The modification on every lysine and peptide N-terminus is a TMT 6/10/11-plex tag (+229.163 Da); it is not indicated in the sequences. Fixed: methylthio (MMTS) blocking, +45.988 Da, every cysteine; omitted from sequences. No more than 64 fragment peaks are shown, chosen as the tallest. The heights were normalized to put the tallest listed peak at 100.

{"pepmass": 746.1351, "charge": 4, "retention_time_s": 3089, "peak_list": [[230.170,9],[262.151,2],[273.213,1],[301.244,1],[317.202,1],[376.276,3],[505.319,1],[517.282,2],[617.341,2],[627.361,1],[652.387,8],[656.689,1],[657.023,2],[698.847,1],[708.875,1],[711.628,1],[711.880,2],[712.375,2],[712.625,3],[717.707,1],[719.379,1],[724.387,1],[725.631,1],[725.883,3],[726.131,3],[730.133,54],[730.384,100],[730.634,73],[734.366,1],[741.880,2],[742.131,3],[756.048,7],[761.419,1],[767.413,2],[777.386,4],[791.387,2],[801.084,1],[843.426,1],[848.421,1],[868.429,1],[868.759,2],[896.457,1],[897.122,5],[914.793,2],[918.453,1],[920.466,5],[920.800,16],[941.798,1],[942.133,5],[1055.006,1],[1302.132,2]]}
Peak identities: 376.276 [y1 +K]; 505.319 [y2 +E]; 652.387 [y3 +F]; 767.413 [y4 +D]; 896.457 [y5 +E]; 627.361 [y6(2+) +K]; 317.202 [b1 +S]; 517.282 [b3 +AE]; 617.341 [b7(2+)]; 777.386 [b14(3+)]; 730.133 [precursor-64(4+)]; 741.880 [precursor-17(4+)]; 230.170 [cleaved tag]; 730.384 [precursor-64(4+) M+1]; 730.634 [precursor-64(4+) M+2]; 742.131 [precursor-17(4+) M+1]
Candidate: SAETEKEM[+31.9898]ANM[+15.9949]KEDFEK
ID confidence: toss-up
Measured neutral mass: 2980.511 Da

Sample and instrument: The specimen is from Mus musculus. The proteins were cleaved with trypsin. Note that the instrument was Orbitrap Fusion Lumos.